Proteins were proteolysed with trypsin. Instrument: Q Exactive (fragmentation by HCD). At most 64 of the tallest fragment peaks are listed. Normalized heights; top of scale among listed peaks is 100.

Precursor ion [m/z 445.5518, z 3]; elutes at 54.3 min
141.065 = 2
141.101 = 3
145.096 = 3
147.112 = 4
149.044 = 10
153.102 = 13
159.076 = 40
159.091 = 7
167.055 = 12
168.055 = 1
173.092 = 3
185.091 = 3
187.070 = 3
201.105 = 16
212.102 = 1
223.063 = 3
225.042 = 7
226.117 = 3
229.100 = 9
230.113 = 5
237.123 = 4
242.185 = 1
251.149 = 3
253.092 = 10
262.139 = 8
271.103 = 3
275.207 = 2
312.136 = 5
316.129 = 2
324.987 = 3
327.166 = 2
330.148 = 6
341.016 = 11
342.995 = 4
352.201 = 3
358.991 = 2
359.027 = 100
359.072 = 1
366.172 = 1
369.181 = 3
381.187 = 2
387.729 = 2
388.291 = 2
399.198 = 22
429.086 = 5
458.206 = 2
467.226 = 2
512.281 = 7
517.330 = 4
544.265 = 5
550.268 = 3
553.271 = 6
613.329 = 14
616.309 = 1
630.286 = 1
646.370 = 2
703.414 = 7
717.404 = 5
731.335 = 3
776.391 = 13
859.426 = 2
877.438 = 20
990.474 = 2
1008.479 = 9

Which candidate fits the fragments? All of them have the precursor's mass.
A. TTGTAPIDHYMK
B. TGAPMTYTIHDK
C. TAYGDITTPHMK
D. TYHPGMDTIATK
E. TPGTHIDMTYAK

B (TGAPMTYTIHDK).

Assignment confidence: 99%
Fragment matches:
- 141.065: b2-18
- 147.112: y1
- 159.076: b2
- 212.102: b3-18
- 226.117: int(GAP)
- 230.113: b3
- 262.139: y2
- 312.136: int(PMT-18)
- 327.166: b4
- 330.148: int(PMT)
- 369.181: y9^3
- 381.187: y3-18
- 399.198: y3
- 458.206: b5
- 467.226: int(TIHD)
- 512.281: y4
- 544.265: y9-18^2
- 553.271: y9^2
- 613.329: y5
- 776.391: y6
- 859.426: y7-18
- 877.438: y7
- 990.474: y8-18
- 1008.479: y8